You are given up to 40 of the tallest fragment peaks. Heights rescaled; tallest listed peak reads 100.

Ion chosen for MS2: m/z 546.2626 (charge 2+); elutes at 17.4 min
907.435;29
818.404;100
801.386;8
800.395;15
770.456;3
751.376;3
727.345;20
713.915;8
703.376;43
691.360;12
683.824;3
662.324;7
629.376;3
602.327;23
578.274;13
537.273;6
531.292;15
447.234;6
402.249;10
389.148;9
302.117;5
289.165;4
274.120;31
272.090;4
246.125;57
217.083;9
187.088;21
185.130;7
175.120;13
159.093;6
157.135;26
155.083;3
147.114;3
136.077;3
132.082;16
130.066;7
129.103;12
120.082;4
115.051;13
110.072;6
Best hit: SWDTAEINR
Reliability: secure, 99%
Chemical formula: C46H70N14O17; Error: +5.8 ppm; Explained intensity: 60%; Protein: Uncharacterized protein (DEACI_2648, A0A8S0VXJ7); Species: Acididesulfobacillus acetoxydans; Order taken from the database: S1-W2
Peak annotations:
- 159.093: Imm-W
- 175.120: y(1)
- 217.083: internal DT
- 246.125: a(2)
- 274.120: b(2)
- 289.165: y(2)
- 302.117: internal WD
- 389.148: b(3)
- 402.249: y(3)
- 531.292: y(4)
- 602.327: y(5)
- 703.376: y(6)
- 800.395: y(7)-H2O
- 801.386: y(7)-NH3
- 818.404: y(7)

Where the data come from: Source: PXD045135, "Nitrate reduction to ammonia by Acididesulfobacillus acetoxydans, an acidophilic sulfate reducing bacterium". organism=Acididesulfobacillus acetoxydans. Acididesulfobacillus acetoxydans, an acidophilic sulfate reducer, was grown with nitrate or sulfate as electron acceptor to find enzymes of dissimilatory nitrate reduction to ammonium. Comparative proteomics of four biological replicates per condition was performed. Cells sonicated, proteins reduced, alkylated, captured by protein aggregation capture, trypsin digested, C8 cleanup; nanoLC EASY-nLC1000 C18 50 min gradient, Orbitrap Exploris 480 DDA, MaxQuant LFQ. The sample: strain: DSM 29876; material: cells; medium: anoxic basal medium with glycerol and yeast extract; time: mid-exponential phase; treatment: sulfate as electron acceptor (20 mM sulfate). Digestion enzyme: trypsin. Mass spectrometer Orbitrap Exploris 480, fragmentation HCD.